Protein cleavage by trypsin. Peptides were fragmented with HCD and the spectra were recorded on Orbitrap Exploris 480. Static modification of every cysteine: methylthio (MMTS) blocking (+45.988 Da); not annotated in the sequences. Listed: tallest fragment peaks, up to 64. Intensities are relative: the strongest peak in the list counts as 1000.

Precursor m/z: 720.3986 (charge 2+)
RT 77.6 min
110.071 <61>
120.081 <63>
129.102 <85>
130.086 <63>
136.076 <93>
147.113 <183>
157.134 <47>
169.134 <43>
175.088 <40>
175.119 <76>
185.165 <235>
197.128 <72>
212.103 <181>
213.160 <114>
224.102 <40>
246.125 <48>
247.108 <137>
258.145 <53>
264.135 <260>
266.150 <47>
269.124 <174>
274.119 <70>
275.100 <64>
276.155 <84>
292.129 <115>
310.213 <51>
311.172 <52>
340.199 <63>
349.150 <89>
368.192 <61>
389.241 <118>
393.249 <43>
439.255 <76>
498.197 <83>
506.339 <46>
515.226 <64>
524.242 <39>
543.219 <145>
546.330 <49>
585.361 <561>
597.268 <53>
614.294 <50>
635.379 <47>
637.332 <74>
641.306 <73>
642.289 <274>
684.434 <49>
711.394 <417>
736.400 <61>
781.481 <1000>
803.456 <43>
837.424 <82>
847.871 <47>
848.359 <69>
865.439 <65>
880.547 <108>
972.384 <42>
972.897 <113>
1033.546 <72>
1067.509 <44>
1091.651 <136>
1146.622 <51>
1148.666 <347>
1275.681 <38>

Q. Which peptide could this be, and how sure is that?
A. QYGPNVPVPVLEK (high)

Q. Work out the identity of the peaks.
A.
y1-18 129.10
y1-17 130.09
Y immonium 136.08
y1 147.11
internal-VP-28 169.13
internal-VL-28 185.17
internal-VP 197.13
internal-PN 212.10
internal-VL 213.16
y2-18 258.15
a2 264.14
internal-GPN 269.12
b2-18 274.12
b2-17 275.10
y2 276.16
b2 292.13
internal-PVL 310.21
internal-PNV 311.17
b3 349.15
internal-GPNV 368.19
y3 389.24
internal-VPVP 393.25
internal-PVLE 439.26
b5-17 543.22
y10(2+) 546.33
y5 585.36
internal-PVPVLE 635.38
b6-18 641.31
b6-17 642.29
y6 684.43
precursor-18(2+) 711.39
y7 781.48
b8-18 837.42
y8 880.55
b10-18 1033.55
y10 1091.65
b11-18 1146.62
y11 1148.67
b12-18 1275.68

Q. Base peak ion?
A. m/z 781.481 is identified as y7, representing the last 7 residues (PVPVLEK), charge 1+.